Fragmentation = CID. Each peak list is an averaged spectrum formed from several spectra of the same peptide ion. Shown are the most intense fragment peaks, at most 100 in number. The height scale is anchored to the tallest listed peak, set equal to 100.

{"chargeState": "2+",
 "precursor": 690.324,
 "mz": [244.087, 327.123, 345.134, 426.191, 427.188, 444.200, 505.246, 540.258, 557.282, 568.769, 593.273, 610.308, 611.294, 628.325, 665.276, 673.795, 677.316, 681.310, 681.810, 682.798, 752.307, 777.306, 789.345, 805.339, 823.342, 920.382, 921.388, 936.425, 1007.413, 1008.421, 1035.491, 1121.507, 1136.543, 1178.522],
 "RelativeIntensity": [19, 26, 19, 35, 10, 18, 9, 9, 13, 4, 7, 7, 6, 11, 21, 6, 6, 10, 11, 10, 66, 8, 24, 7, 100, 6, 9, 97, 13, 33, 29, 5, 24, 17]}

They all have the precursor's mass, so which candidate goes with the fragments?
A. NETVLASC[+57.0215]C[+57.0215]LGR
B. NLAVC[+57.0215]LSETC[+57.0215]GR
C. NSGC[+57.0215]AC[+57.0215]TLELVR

Option A, NETVLASC[+57.0215]C[+57.0215]LGR. Counting the matched b and y ions gives 13 for A, 0 for B and 2 for C.

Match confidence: 99%
Annotation: 244.087 b2 | 327.123 b3-H2O | 345.134 b3 | 426.191 b4-H2O | 427.188 b4-H2O 13C | 444.200 b4 | 505.246 y4 | 540.258 b5-NH3 | 557.282 b5 | 568.769 y10^2 | 610.308 b6-H2O | 611.294 b6-NH3 | 628.325 b6 | 665.276 y5 | 681.310 prec-H2O^2 | 681.810 prec-NH3^2 | 752.307 y6 | 805.339 y7-H2O | 823.342 y7 | 936.425 y8 | 1035.491 y9 | 1136.543 y10